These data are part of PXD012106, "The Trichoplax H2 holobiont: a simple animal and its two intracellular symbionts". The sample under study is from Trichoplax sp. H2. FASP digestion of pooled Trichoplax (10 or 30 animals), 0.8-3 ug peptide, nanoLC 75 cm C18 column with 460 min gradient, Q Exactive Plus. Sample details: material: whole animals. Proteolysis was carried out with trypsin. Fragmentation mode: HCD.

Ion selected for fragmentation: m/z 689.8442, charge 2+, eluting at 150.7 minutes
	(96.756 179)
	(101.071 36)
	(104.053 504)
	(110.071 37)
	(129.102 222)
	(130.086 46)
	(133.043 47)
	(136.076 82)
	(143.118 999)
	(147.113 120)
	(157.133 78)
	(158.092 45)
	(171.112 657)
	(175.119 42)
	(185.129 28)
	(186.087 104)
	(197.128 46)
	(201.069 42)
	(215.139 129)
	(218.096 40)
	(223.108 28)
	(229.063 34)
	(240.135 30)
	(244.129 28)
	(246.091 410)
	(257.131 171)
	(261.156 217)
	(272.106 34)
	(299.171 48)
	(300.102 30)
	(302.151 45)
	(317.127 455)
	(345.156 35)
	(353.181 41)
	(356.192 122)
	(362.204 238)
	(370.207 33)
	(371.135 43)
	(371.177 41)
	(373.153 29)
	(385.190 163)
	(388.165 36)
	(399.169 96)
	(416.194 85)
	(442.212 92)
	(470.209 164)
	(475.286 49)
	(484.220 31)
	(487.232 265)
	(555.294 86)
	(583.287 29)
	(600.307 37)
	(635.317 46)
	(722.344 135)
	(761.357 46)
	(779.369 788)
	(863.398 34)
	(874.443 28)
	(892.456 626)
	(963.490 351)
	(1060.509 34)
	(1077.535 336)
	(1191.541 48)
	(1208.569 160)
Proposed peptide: AVMNALGSC[Carbamidomethyl]LTNK (confidence 99%)
Molecular formula: C56H99N17O19S2
Theoretical neutral mass: 1377.6745 Da
Error: -0.4 ppm
Cleavages seen: 11 of 12
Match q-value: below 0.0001
Neutral mass: 1377.674 Da
Annotated peaks: 147.113 is y1; 261.156 is y2; 362.204 is y3; 475.286 is y4; 635.317 is y5; 722.344 is y6; 779.369 is y7; 892.456 is y8; 963.490 is y9; 1077.535 is y10; 1208.569 is y11; 171.112 is b2; 302.151 is b3; 416.194 is b4; 487.232 is b5; 600.307 is b6; 129.102 is y1-H2O; 130.086 is y1-NH3; 244.129 is y2-NH3; 761.357 is y7-H2O; 874.443 is y8-H2O; 1060.509 is y10-NH3; 1191.541 is y11-NH3; 399.169 is b4-NH3; 470.209 is b5-NH3; 583.287 is b6-NH3; 143.118 is a2; 157.133 is internal-AL-CO; 158.092 is internal-NA-CO; 185.129 is internal-AL; 186.087 is internal-NA; 197.128 is internal-LT-H2O; 215.139 is internal-LT; 218.096 is internal-MN-CO; 246.091 is internal-MN; 299.171 is internal-NAL; 317.127 is internal-MNA; 345.156 is internal-VMN; 356.192 is internal-NALG; 104.053 is Imm-M; 133.043 is Imm-C(cam)